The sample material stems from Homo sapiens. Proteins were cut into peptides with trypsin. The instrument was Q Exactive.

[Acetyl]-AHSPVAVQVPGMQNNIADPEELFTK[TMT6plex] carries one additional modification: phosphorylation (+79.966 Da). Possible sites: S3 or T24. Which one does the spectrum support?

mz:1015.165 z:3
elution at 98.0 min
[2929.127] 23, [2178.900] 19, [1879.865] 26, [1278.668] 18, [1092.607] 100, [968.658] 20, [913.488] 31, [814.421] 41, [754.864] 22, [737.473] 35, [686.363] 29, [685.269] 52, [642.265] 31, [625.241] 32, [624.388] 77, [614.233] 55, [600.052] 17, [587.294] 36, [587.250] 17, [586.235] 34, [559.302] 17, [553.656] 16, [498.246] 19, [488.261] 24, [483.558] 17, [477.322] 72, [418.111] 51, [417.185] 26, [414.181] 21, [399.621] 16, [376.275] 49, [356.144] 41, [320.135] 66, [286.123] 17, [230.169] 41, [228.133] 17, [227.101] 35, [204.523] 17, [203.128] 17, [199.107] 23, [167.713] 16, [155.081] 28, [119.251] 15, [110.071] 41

The ions y2 at 477.322, y3 at 624.388 and y7 at 1092.607 fit S3 and not T24. [Acetyl]-AHS[Phospho]PVAVQVPGMQNNIADPEELFTK[TMT6plex], modified at S3.

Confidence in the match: high, 99%
Identified fragments: imm H at 110.071 | PG internal at 155.081 | PE-CO internal at 199.107 | PE internal at 227.101 | VQ internal at 228.133 | cleaved tag at 230.169 | PGM internal at 286.123 | b3-H3PO4 at 320.135 | PEE internal at 356.144 | y1 at 376.275 | PGMQ internal at 414.181 | b4-H3PO4 at 417.185 | b3 at 418.111 | y2 at 477.322 | a5 at 586.235 | b6-H3PO4 at 587.294 | b5 at 614.233 | y3 at 624.388 | PGMQNN internal at 642.265 | b6 at 685.269 | b7-H3PO4 at 686.363 | y4 at 737.473 | b8-H3PO4 at 814.421 | b9-H3PO4 at 913.488 | y7 at 1092.607 | y9 at 1278.668